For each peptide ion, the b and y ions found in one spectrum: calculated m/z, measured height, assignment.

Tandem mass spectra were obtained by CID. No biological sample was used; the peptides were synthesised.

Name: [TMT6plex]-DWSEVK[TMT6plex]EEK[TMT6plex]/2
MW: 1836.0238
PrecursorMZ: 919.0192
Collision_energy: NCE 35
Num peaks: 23
345.197 14 b1
376.276 27 y1
496.313 2 y4++
505.318 8 y2
531.276 4 b2
545.847 5 y5++
602.342 7 b6++
610.369 4 y6++
618.308 5 b3
634.361 9 y3
653.885 5 y7++
666.864 7 b7++
731.385 13 b8++
747.351 100 b4
846.419 13 b5
991.619 9 y4
1090.687 9 y5
1203.677 5 b6
1219.730 4 y6
1306.762 6 y7
1332.720 7 b7
1461.763 10 b8
1492.841 6 y8

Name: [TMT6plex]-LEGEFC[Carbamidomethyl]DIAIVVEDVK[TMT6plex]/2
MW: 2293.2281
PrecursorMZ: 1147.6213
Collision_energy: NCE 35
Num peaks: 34
343.254 2 b1
376.276 18 y1
472.297 16 b2
475.344 57 y2
529.318 5 b3
590.371 10 y3
607.882 1 y9++
658.361 29 b4
665.395 1 y10++
719.414 13 y4
805.429 19 b5
818.482 43 y5
883.466 3 y13++
911.977 1 y14++
917.551 51 y6
965.460 15 b6
1030.635 21 y7
1080.487 100 b7
1101.672 33 y8
1193.571 29 b8
1214.756 62 y9
1264.608 49 b9
1329.783 12 y10
1377.692 64 b10
1476.761 38 b11
1489.813 17 y11
1575.829 18 b12
1636.882 30 y12
1704.872 21 b13
1765.924 5 y13
1819.899 62 b14
1822.946 26 y14
1918.967 10 b15
1951.988 6 y15

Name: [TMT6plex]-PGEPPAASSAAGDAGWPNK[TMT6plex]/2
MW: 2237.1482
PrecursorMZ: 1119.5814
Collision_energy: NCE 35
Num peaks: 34
376.276 10 y1
384.244 5 b2
490.319 4 y2
513.287 81 b3
587.371 97 y3
610.340 8 b4
730.870 1 y13++
773.451 12 y4
778.430 10 b6
830.472 19 y5
849.467 12 b7
863.442 42 y16++
901.509 100 y6
936.499 7 b8
956.474 3 y18++
1016.536 5 y7
1023.531 8 b9
1073.558 18 y8
1094.568 11 b10
1144.595 11 y9
1165.605 16 b11
1215.632 5 y10
1222.627 7 b12
1302.664 7 y11
1337.653 79 b13
1389.696 12 y12
1408.691 12 b14
1460.733 8 y13
1465.712 11 b15
1531.770 5 y14
1628.823 5 y15
1651.791 40 b16
1725.876 60 y16
1862.887 4 b18

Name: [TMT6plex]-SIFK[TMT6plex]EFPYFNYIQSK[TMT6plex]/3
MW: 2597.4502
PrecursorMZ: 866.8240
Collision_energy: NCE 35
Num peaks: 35
317.202 5 b1
376.276 16 y1
430.286 6 b2
463.308 32 y2
467.810 10 b4++
491.282 2 y6++
532.331 51 b5++
577.355 5 b3
591.366 85 y3
605.865 72 b6++
654.392 15 b7++
694.874 10 y9++
704.450 50 y4
735.924 29 b8++
768.408 3 y10++
809.458 52 b9++
832.930 2 y11++
934.613 27 b4
948.011 100 b11++
981.557 27 y6
1004.553 64 b12++
1011.559 5 y12++
1063.655 11 b5
1068.582 30 b13++
1085.093 5 y13++
1112.098 7 b14++
1128.625 17 y7
1141.635 6 y14++
1210.724 27 b6
1291.688 6 y8
1388.741 33 y9
1470.840 2 b8
1535.810 7 y10
1617.908 2 b9
1731.951 2 b10

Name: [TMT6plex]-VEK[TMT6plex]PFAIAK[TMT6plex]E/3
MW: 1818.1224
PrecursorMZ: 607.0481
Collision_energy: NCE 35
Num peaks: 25
329.239 10 b1
345.223 10 y4++
408.273 96 b3++
454.276 2 y6++
456.800 9 b4++
458.281 34 b2
502.803 1 y7++
505.318 28 y2
530.334 65 b5++
565.852 100 b6++
576.355 78 y3
622.394 60 b7++
657.913 34 b8++
681.431 52 y8++
689.440 48 y4
745.953 36 y9++
760.477 36 y5
815.539 13 b3
836.542 4 b9++
907.545 7 y6
1004.598 74 y7
1059.660 2 b5
1130.697 4 b6
1243.781 5 b7
1314.819 4 b8

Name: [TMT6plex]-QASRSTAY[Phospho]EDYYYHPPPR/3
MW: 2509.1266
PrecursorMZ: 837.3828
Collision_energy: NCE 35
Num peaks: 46
272.172 5 y2
302.172 2 y5++
336.703 5 b4++
358.229 7 b1
369.224 9 y3
380.219 5 b5++
429.266 5 b2
430.743 3 b6++
465.235 3 y7++
466.277 74 y4
516.298 7 b3
546.767 9 y8++
587.776 10 b8++
603.336 26 y5
604.280 11 y9++
652.298 14 b9++
672.399 15 b4
709.811 63 b10++
759.431 14 b5
766.399 19 y6
790.316 45 y11++
791.343 40 b11++
825.835 100 y12++
860.479 4 b6
872.875 21 b12++
876.359 5 y13++
919.875 11 y14++
929.463 10 y7
931.516 9 b7
954.406 35 b13++
997.925 4 y15++
1022.936 74 b14++
1041.441 4 y16++
1071.462 6 b15++
1076.960 10 y17++
1092.526 41 y8
1119.988 10 b16++
1168.515 6 b17++
1174.546 3 b8
1207.553 8 y9
1303.588 3 b9
1336.596 3 y10
1418.615 5 b10
1579.625 1 y11
1581.678 3 b11
1907.805 3 b13

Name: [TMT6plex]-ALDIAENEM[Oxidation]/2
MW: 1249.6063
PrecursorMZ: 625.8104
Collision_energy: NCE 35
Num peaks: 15
295.096 11 y2
301.207 3 b1
409.139 41 y3
414.291 8 b2
529.318 13 b3
538.181 24 y4
609.218 38 y5
642.402 51 b4
713.440 78 b5
722.303 4 y6
837.329 4 y7
842.482 100 b6
950.414 2 y8
956.525 44 b7
1085.568 90 b8

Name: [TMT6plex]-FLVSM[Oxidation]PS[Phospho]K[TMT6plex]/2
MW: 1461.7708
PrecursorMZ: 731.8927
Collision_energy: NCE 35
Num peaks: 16
376.276 99 y1
377.239 36 b1
394.185 1 y4++
487.235 10 y6++
490.323 42 b2
543.274 39 y2
589.391 73 b3
640.327 61 y3
676.423 48 b4
787.362 5 y4
823.459 100 b5
874.394 21 y5
920.511 4 b6
973.463 14 y6
1086.547 17 y7
1087.510 13 b7

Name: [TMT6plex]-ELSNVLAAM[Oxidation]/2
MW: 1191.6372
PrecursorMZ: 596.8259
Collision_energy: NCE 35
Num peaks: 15
237.090 38 y2
308.127 39 y3
359.213 1 b1
421.212 25 y4
472.297 4 b2
520.280 5 y5
559.329 6 b3
634.323 1 y6
673.372 6 b4
721.355 2 y7
772.440 39 b5
834.439 1 y8
885.524 88 b6
956.561 100 b7
1027.599 98 b8

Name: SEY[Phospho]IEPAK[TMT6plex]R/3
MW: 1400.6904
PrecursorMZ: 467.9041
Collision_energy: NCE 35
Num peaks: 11
175.119 1 y1
217.082 6 b2
350.737 41 y4++
415.258 8 y5++
460.112 4 b3
471.800 1 y6++
573.196 2 b4
593.315 100 y7++
614.297 2 b8++
657.836 2 y8++
702.238 3 b5

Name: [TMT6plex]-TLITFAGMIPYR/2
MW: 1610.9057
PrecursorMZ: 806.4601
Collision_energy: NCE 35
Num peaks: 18
331.218 20 b1
435.235 24 y3
444.302 38 b2
548.319 7 y4
557.386 35 b3
641.355 1 y11++
658.434 27 b4
679.360 6 y5
736.381 27 y6
876.539 23 b6
933.561 35 b7
954.487 39 y8
1055.534 100 y9
1064.601 48 b8
1168.618 51 y10
1177.685 48 b9
1281.702 40 y11
1437.801 4 b11